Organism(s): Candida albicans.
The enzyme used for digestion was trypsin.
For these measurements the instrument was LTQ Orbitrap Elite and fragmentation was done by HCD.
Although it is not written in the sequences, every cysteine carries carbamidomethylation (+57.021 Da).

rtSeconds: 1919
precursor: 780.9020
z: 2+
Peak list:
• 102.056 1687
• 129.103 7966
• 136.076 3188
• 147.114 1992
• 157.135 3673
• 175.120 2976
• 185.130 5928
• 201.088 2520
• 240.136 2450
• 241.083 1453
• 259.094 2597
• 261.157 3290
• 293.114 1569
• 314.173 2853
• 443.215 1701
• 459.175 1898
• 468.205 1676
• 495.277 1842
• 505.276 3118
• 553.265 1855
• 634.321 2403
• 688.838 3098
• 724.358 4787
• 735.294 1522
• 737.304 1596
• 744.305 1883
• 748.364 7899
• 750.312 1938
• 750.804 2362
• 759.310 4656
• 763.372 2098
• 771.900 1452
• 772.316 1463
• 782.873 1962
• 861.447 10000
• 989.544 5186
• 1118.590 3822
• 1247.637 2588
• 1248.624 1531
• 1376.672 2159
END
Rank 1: IAEEEKLNEQTTR
ID confidence: confident, 99%
Modifications: none | Formula: C64H109N19O26 | Calculated monoisotopic mass: 1559.7791 Da | Precursor mass error: +6.6 ppm | Bonds covered: 10 of 12 | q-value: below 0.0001 | From protein: Protein kinase (CMK1, Q5ANJ0) | Location: 116-128 | Neutral mass: 1559.789 Da | Order not shown by the fragments: Q10-T12
Explained peaks: y1 (175.120), y4 (505.276), y5 (634.321), y6 (748.364), y7 (861.447), y8 (989.544), y8²⁺ (495.277), y9 (1118.590), y10 (1247.637), y11 (1376.672), y11²⁺ (688.838), y12²⁺ (724.358), b2 (185.130), b3 (314.173), b4 (443.215), a2 (157.135), precursor-H2O²⁺ (771.900), internal AE (201.088), internal EE-H2O (241.083), internal EE (259.094), internal AEEE (459.175), immonium E (102.056)